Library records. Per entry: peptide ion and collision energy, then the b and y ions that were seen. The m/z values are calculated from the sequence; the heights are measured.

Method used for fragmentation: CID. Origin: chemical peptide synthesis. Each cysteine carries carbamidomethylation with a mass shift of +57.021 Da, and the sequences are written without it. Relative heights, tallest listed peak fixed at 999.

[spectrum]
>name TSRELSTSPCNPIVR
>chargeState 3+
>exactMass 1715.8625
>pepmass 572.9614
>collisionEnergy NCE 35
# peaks
MZ = 428.229 h = 999 ann = y7^2
MZ = 862.427 h = 362 ann = b8
MZ = 855.451 h = 360 ann = y7
MZ = 471.745 h = 170 ann = y8^2
MZ = 484.324 h = 128 ann = y4
MZ = 431.717 h = 101 ann = b8^2
MZ = 598.367 h = 88 ann = y5
MZ = 775.394 h = 69 ann = b7
MZ = 617.280 h = 61 ann = b11^2
MZ = 758.398 h = 54 ann = y6
MZ = 674.347 h = 46 ann = b6
MZ = 560.259 h = 46 ann = b10^2
MZ = 771.883 h = 41 ann = b14^2
MZ = 587.315 h = 41 ann = b5
MZ = 565.785 h = 39 ann = y10^2
MZ = 522.269 h = 26 ann = y9^2
MZ = 175.119 h = 22 ann = y1
MZ = 942.483 h = 20 ann = y8
MZ = 274.187 h = 18 ann = y2
MZ = 480.243 h = 17 ann = b9^2
MZ = 722.348 h = 15 ann = b13^2
MZ = 387.271 h = 13 ann = y3
MZ = 379.703 h = 13 ann = y6^2
MZ = 242.666 h = 12 ann = y4^2
MZ = 474.231 h = 10 ann = b4
MZ = 388.201 h = 10 ann = b7^2
MZ = 764.899 h = 10 ann = y13^2
MZ = 299.687 h = 8 ann = y5^2
MZ = 1119.510 h = 7 ann = b10
MZ = 665.806 h = 7 ann = b12^2
MZ = 622.327 h = 6 ann = y11^2
MZ = 337.677 h = 5 ann = b6^2
MZ = 345.188 h = 4 ann = b3
MZ = 808.415 h = 4 ann = y14^2
MZ = 189.087 h = 4 ann = b2
MZ = 294.161 h = 3 ann = b5^2
MZ = 959.479 h = 3 ann = b9
MZ = 1233.553 h = 2 ann = b11
MZ = 173.098 h = 2 ann = b3^2
MZ = 1043.530 h = 2 ann = y9
MZ = 194.139 h = 1 ann = y3^2
MZ = 1372.689 h = 1 ann = y12
MZ = 1130.562 h = 1 ann = y10

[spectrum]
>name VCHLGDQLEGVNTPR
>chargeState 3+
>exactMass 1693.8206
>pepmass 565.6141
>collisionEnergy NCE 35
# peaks
MZ = 643.352 h = 999 ann = y6
MZ = 526.745 h = 813 ann = b9^2
MZ = 487.262 h = 565 ann = y4
MZ = 772.395 h = 490 ann = y7
MZ = 604.790 h = 418 ann = b11^2
MZ = 462.224 h = 410 ann = b8^2
MZ = 555.256 h = 302 ann = b10^2
MZ = 586.331 h = 175 ann = y5
MZ = 810.356 h = 153 ann = b7
MZ = 923.440 h = 152 ann = b8
MZ = 712.335 h = 147 ann = b13^2
MZ = 661.812 h = 130 ann = b12^2
MZ = 373.219 h = 125 ann = y3
MZ = 272.172 h = 106 ann = y2
MZ = 443.243 h = 96 ann = y8^2
MZ = 405.682 h = 82 ann = b7^2
MZ = 682.298 h = 75 ann = b6
MZ = 386.701 h = 65 ann = y7^2
MZ = 397.165 h = 58 ann = b3
MZ = 1052.483 h = 50 ann = b9
MZ = 885.479 h = 49 ann = y8
MZ = 510.249 h = 47 ann = b4
MZ = 322.180 h = 29 ann = y6^2
MZ = 1109.504 h = 27 ann = b10
MZ = 760.862 h = 26 ann = b14^2
MZ = 341.652 h = 25 ann = b6^2
MZ = 718.368 h = 24 ann = y13^2
MZ = 507.272 h = 24 ann = y9^2
MZ = 649.839 h = 21 ann = y12^2
MZ = 293.669 h = 19 ann = y5^2
MZ = 798.383 h = 16 ann = y14^2
MZ = 175.119 h = 11 ann = y1
MZ = 260.106 h = 11 ann = b2
MZ = 593.297 h = 10 ann = y11^2
MZ = 244.135 h = 10 ann = y4^2
MZ = 1208.573 h = 8 ann = b11
MZ = 1013.537 h = 5 ann = y9
MZ = 187.113 h = 4 ann = y3^2
MZ = 255.628 h = 4 ann = b4^2
MZ = 199.086 h = 2 ann = b3^2
MZ = 1322.616 h = 1 ann = b12
MZ = 567.271 h = 1 ann = b5

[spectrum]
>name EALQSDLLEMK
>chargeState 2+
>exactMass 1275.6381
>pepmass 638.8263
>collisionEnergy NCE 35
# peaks
MZ = 835.423 h = 999 ann = y7
MZ = 538.786 h = 426 ann = y9^2
MZ = 407.196 h = 375 ann = y3
MZ = 963.482 h = 363 ann = y8
MZ = 748.391 h = 238 ann = y6
MZ = 278.153 h = 207 ann = y2
MZ = 520.280 h = 197 ann = y4
MZ = 482.244 h = 155 ann = y8^2
MZ = 870.457 h = 104 ann = b8
MZ = 1076.566 h = 97 ann = y9
MZ = 999.499 h = 95 ann = b9
MZ = 633.364 h = 82 ann = y5
MZ = 1130.540 h = 64 ann = b10
MZ = 442.230 h = 59 ann = b4
MZ = 314.171 h = 47 ann = b3
MZ = 757.373 h = 37 ann = b7
MZ = 201.087 h = 33 ann = b2
MZ = 574.305 h = 25 ann = y10^2
MZ = 644.289 h = 6 ann = b6
MZ = 1147.603 h = 4 ann = y10
MZ = 418.215 h = 4 ann = y7^2
MZ = 374.699 h = 3 ann = y6^2
MZ = 317.186 h = 2 ann = y5^2

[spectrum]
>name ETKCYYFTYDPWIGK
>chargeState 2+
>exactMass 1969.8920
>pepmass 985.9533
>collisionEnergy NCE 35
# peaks
MZ = 600.350 h = 999 ann = y5
MZ = 1371.556 h = 498 ann = b10
MZ = 1126.557 h = 208 ann = y9
MZ = 1289.620 h = 161 ann = y10
MZ = 921.432 h = 151 ann = y14^2
MZ = 870.908 h = 136 ann = y13^2
MZ = 715.377 h = 114 ann = y6
MZ = 1452.683 h = 100 ann = y11
MZ = 878.441 h = 90 ann = y7
MZ = 1612.714 h = 80 ann = y12
MZ = 845.350 h = 56 ann = b6
MZ = 1767.772 h = 53 ann = b13
MZ = 979.488 h = 49 ann = y8
MZ = 1256.529 h = 47 ann = b9
MZ = 317.218 h = 42 ann = y3
MZ = 1093.466 h = 28 ann = b8
MZ = 682.286 h = 28 ann = b5
MZ = 519.223 h = 27 ann = b4
MZ = 503.298 h = 21 ann = y4
MZ = 912.901 h = 17 ann = b14^2
MZ = 1654.688 h = 16 ann = b12
MZ = 992.418 h = 12 ann = b7
MZ = 359.193 h = 9 ann = b3
MZ = 884.390 h = 7 ann = b13^2
MZ = 726.845 h = 6 ann = y11^2
MZ = 1824.794 h = 6 ann = b14
MZ = 734.808 h = 5 ann = b11^2
MZ = 645.314 h = 5 ann = y10^2
MZ = 806.861 h = 5 ann = y12^2
MZ = 1468.609 h = 3 ann = b11
MZ = 563.782 h = 3 ann = y9^2
MZ = 1740.809 h = 2 ann = y13
MZ = 496.713 h = 2 ann = b7^2
MZ = 686.282 h = 2 ann = b10^2
MZ = 547.237 h = 1 ann = b8^2
MZ = 1841.857 h = 1 ann = y14

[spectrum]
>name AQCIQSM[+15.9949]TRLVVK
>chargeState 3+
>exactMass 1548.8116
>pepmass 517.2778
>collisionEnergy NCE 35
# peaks
MZ = 675.865 h = 999 ann = y11^2
MZ = 595.850 h = 167 ann = y10^2
MZ = 539.308 h = 84 ann = y9^2
MZ = 200.103 h = 62 ann = b2
MZ = 475.279 h = 54 ann = y8^2
MZ = 360.134 h = 38 ann = b3
MZ = 473.218 h = 19 ann = b4
MZ = 702.360 h = 11 ann = b12^2
MZ = 431.763 h = 8 ann = y7^2
MZ = 603.292 h = 7 ann = b10^2
MZ = 739.895 h = 6 ann = y12^2
MZ = 246.181 h = 6 ann = y2
MZ = 688.308 h = 6 ann = b6
MZ = 652.826 h = 5 ann = b11^2
MZ = 601.276 h = 5 ann = b5
MZ = 546.750 h = 5 ann = b9^2
MZ = 614.435 h = 5 ann = y5
MZ = 458.334 h = 5 ann = y4
MZ = 358.245 h = 3 ann = y6^2
MZ = 345.250 h = 2 ann = y3
MZ = 835.344 h = 2 ann = b7
MZ = 715.482 h = 2 ann = y6
MZ = 173.128 h = 2 ann = y3^2
MZ = 1205.577 h = 1 ann = b10
MZ = 147.113 h = 1 ann = y1
MZ = 949.550 h = 1 ann = y8
MZ = 936.391 h = 1 ann = b8
MZ = 862.518 h = 1 ann = y7
MZ = 1077.609 h = 1 ann = y9